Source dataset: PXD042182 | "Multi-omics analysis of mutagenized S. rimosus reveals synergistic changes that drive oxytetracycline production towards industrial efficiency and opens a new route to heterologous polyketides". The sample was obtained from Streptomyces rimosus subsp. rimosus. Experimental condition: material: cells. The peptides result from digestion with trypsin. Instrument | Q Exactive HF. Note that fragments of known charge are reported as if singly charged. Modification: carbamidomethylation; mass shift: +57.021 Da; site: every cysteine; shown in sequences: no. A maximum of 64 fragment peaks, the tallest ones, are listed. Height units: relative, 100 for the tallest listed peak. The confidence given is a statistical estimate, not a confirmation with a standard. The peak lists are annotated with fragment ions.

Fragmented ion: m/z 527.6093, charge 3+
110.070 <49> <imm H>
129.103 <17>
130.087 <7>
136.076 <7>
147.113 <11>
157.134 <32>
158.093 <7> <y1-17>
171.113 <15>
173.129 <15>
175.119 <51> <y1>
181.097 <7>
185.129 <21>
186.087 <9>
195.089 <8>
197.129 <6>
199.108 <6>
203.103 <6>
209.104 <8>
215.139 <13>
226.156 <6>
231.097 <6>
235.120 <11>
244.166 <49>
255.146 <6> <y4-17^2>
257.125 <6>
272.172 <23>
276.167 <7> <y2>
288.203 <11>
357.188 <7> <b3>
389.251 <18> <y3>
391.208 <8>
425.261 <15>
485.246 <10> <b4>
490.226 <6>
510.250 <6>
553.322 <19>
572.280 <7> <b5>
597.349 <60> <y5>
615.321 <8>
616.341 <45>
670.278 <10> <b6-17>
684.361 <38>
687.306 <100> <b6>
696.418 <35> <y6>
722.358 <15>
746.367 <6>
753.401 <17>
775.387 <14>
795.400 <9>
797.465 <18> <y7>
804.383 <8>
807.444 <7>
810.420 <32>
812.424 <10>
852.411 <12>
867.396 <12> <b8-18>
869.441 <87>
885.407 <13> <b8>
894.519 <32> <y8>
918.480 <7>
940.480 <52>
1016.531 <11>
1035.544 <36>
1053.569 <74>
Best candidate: RAEQSDPTVAHLTR - confident, 99%
Modifications: none; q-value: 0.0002; Source protein: type I site-specific deoxyribonuclease (SRIMR7_20905, A0ABY3Z3S4); Location: 1121-1134; Organism: Streptomyces rimosus; Precursor neutral mass: 1579.806 Da